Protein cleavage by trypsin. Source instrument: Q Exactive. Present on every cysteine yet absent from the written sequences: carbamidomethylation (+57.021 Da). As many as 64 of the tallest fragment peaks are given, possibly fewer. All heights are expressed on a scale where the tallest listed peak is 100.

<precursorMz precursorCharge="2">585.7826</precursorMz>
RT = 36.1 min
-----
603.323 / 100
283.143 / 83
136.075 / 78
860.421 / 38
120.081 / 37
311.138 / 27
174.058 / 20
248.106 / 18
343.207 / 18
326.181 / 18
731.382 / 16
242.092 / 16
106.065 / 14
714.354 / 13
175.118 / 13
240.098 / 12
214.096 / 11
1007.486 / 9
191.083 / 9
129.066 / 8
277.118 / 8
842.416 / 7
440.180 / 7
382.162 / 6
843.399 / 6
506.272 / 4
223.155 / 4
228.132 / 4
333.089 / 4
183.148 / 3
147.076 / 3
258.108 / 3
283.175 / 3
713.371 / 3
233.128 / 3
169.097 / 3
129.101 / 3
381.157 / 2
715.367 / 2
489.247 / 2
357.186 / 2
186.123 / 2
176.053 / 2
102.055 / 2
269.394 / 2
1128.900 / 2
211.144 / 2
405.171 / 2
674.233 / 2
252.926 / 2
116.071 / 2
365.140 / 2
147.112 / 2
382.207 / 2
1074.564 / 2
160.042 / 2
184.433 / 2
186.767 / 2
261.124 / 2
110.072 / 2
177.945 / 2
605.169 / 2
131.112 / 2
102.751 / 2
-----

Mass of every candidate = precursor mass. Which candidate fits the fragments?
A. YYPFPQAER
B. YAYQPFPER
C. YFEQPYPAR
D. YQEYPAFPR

Candidate C.

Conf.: 99%
What each peak is:
y1+	175.12
y3+	343.21
y4+	506.27
y5+	603.32
y6+	731.38
y7+	860.42
y8+	1007.49
b2+	311.14
b3+	440.18
y3-NH3+	326.18
y4-NH3+	489.25
y6-NH3+	714.35
y7-H2O+	842.42
y7-NH3+	843.40
a2+	283.14
int(PA)	169.10
int(PY-CO)	233.13
int(EQ-H2O)	240.10
int(EQ)	258.11
int(PY)	261.12
int(FE)	277.12
E immonium	102.06
F immonium	120.08
Y immonium	136.08